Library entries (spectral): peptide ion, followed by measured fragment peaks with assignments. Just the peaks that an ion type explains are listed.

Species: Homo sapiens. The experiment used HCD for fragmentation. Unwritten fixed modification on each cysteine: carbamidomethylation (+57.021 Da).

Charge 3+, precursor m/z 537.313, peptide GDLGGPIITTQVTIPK
129.103=256[y1-H2O] 130.087=145[y1-NH3] 145.062=73[a2] 147.114=173[y1] 173.056=111[b2] 212.104=253[internal GGP]
226.156=165[y2-H2O] 228.135=76[internal LGG] 244.167=999[y2] 268.166=118[internal GPI] 286.141=82[b3] 311.173=111[internal TQV-H2O]
324.231=64[internal PII] 325.188=221[internal LGGP] 329.184=136[internal TQV] 357.251=117[y3] 400.184=63[b5] 430.233=78[internal TTQV]
458.299=175[y4] 557.370=181[y5] 582.328=64[a7] 592.316=111[b7-H2O] 610.321=152[b7] 668.403=69[y6-NH3]
685.429=125[y6] 786.481=160[y7] 887.528=276[y8] 1000.618=116[y9]
Est. probability: 99%

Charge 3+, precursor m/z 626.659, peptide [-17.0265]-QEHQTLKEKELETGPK
129.102=999[y1-H2O] 130.086=81[y1-NH3] 147.113=169[y1] 226.155=105[y2-H2O] 244.165=313[y2] 301.187=163[y3]
350.145=227[a3] 378.140=408[b3] 395.167=170[internal EHQ] 402.234=399[y4] 451.252=104[y8 2+] 489.238=89[b8 2+]
506.199=333[b4] 531.277=107[y5] 546.632=129[y14 3+] 579.821=113[y10 2+] 589.235=269[b5-H2O] 607.247=303[b5]
608.799=84[b10-H2O 2+] 620.654=118[precursor-H2O 3+] 620.987=150[precursor-NH3 3+] 644.360=301[y6] 686.887=118[y12 2+] 702.322=159[b6-H2O]
720.332=89[b6] 741.914=92[y13-H2O 2+] 742.408=130[y13-NH3 2+] 750.919=94[y13 2+] 773.404=413[y7] 901.499=266[y8]
1030.547=144[y9] 1158.642=79[y10]
Est. probability: 99%

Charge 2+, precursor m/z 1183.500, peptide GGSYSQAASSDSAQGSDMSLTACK
307.143=567[y2] 378.180=339[y3] 452.181=98[b5] 479.227=710[y4] 633.257=139[b7-H2O] 651.271=181[b7]
679.344=440[y6] 704.293=167[b8-H2O] 722.312=103[b8] 810.381=464[y7] 925.408=320[y8] 1012.444=132[y9]
1069.460=876[y10] 1180.498=171[y11-NH3] 1197.519=404[y11] 1268.551=156[y12] 1355.589=602[y13] 1470.604=133[y14]
1557.652=545[y15] 1644.677=999[y16] 1715.713=822[y17] 1786.761=541[y18]
Est. probability: 99%